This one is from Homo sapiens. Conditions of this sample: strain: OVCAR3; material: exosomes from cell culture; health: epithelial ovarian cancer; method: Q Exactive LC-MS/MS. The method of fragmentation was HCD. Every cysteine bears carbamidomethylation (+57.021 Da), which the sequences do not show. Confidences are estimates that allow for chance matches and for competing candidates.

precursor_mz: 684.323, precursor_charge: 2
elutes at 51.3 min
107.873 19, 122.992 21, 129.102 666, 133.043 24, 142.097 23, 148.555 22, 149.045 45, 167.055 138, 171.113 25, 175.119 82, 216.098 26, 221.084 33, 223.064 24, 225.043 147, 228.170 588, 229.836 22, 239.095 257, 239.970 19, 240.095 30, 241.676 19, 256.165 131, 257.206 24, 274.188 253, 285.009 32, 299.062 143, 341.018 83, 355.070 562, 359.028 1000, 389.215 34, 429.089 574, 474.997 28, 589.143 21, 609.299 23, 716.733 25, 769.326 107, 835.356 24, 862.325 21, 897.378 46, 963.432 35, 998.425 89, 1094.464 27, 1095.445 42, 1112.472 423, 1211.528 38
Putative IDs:
- (carb)-VLNTQCGYDVR (prob. 99%)
Share of listed intensity explained: 31%
Bond coverage: 8 of 10
Source protein: Tetraspanin-17 (TSPAN17, Q96FV3)
Location: 197-207
Species: Homo sapiens
Peak labels: [(133.043, "imm(C(cam))"), (175.119, "y1"), (228.170, "a2"), (256.165, "b2"), (274.188, "y2"), (389.215, "y3"), (609.299, "y5"), (769.326, "y6"), (897.378, "y7"), (998.425, "y8"), (1094.464, "b9"), (1095.445, "y9-NH3"), (1112.472, "y9")]